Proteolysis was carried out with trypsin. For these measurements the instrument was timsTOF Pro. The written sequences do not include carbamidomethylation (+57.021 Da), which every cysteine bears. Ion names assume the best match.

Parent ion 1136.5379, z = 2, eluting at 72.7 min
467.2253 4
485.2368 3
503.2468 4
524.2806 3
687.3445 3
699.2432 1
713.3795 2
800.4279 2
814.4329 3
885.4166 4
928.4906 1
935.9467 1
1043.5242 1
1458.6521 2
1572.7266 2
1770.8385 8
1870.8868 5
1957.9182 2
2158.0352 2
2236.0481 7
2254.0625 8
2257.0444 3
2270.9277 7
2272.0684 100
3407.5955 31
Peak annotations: y4 524.28, y5 687.34, y6 800.43, y7 928.49, y8 1043.52, y12 1458.65, y15^2+ 885.42, y16 1870.89, y16^2+ 935.95, y17 1957.92, y19 2158.04, b6 503.25, b8 713.38, b9 814.43, b6-18 485.24, precursor 2272.07
Suggested sequence: GGSLSTPLTGDENDQLYSYVR, 99%
Modifications: none | Elemental formula: C97H150N26O37 | Monoisotopic mass: 2271.0655 Da | Share of listed intensity explained: 66% | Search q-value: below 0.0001 | Protein: C-type lectin domain family 3 member B (clec3ba, A0A8C9Y5Z9) | Observed mass: 2271.061 Da